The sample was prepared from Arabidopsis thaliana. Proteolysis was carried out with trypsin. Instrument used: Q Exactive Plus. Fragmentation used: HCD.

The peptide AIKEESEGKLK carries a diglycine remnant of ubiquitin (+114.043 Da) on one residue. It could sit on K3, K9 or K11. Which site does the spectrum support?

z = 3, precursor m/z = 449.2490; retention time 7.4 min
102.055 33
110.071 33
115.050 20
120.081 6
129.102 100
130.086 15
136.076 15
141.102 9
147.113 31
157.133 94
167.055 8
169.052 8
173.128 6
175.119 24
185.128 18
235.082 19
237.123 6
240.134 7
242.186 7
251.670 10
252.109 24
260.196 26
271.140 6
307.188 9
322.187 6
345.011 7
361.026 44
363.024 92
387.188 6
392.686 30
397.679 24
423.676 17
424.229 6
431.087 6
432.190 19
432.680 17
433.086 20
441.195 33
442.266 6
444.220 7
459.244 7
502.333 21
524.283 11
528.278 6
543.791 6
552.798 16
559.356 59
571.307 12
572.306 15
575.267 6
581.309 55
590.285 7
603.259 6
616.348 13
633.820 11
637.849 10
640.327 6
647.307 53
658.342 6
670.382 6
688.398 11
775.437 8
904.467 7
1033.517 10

K9 is the modified position, so the peptide reads AIKEESEGK[GG]LK. Supporting ion data: y1 at 147.113 and y2 at 260.196. Fit: K9, not K11. Putting the modification on K9 matches y3 at 502.333, y4 at 559.356 and b5 at 571.307; putting it on K3 does not.

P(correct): 99%
Ions assigned: 147.113 y1, 260.196 y2, 502.333 y3, 251.670 y3++, 559.356 y4, 688.398 y5, 775.437 y6, 904.467 y7, 1033.517 y8, 581.309 y9++, 637.849 y10++, 185.128 b2, 442.266 b4, 571.307 b5, 658.342 b6, 129.102 y1-H2O, 130.086 y1-NH3, 242.186 y2-H2O, 670.382 y5-H2O, 572.306 y9-H2O++, 640.327 b6-H2O, 157.133 a2, 387.188 internal KEE, 102.055 Imm-E